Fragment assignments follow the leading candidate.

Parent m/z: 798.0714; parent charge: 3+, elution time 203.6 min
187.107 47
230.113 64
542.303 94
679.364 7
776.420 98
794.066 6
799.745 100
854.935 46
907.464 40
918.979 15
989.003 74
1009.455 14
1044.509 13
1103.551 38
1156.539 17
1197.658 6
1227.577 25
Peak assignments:
m/z 1197.658: y10
m/z 776.420: y13++ +PEK
m/z 907.464: y15++ +FD
m/z 989.003: y16++ +Y
m/z 1103.551: y18++ +TQ
m/z 187.107: b2 +SV
m/z 1044.509: y17-NH3++
m/z 230.113: internal TQ
Ranking:
1. SVTQYFDPEKGMFLADRFIK (90%)
Monoisotopic mass: 2391.1933 Da; Precursor error: -0.4 ppm; Matched intensity: 54%; Bonds covered: 5 of 19; Protein: Methionine--tRNA ligase (metG, Q88NV7)

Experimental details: The sample under study is from Pseudomonas putida KT2440. Sample conditions: strain: PaW85 (KT2440 isogenic); material: whole cells; genotype: wild type; medium: M9 glucose + casamino acids; time: mid-log phase. Enzyme: trypsin. Which instrument? LTQ Orbitrap XL.